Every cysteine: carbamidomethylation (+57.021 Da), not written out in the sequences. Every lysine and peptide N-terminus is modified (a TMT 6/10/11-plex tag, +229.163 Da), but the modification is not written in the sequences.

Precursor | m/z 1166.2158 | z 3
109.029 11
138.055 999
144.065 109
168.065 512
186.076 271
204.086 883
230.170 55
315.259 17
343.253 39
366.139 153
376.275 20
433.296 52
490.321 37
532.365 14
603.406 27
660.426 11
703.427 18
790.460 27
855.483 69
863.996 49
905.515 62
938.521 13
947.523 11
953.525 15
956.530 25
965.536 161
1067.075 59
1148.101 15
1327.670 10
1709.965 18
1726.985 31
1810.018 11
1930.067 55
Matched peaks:
138.055,ox HexNAc fragment
204.086,ox HexNAc
168.065,ox HexNAc-2H2O
186.076,ox HexNAc-H2O
965.536,Y1++
366.139,ox HexHexNAc
144.065,ox HexNAc fragment
1067.075,Y2++
1930.067,Y1+
230.170,intact tag
433.296,y2+
863.996,Y0++
343.253,b1+
490.321,b2+
1726.985,Y0+
603.406,b3+
790.460,y6+
376.275,y1+
703.427,y5+
315.259,a1+
953.525,y7+
1148.101,Y3++
532.365,y3+
660.426,b4+
Potential peptides:
1. LFLGNYSGNVGK plus an N-glycan near 1769 Da; its composition is open, taking the precursor as the M+1 isotope peak: 90%

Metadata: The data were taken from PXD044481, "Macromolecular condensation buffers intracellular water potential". Sample origin: Mus musculus. Lysis in urea, Lys-C/trypsin digestion, TMT10plex labelling, pooled, basic pH reverse-phase fractionation into 18 fractions, nanoLC-MS/MS on Q Exactive Plus, data-dependent acquisition. Sample details: material: primary lung fibroblasts; tmt channels: control, hypoosmotic, hyperosmotic, low temperature, high temperature (duplicates) mixed in one run. Protease used: trypsin. Precursor fragmentation: HCD.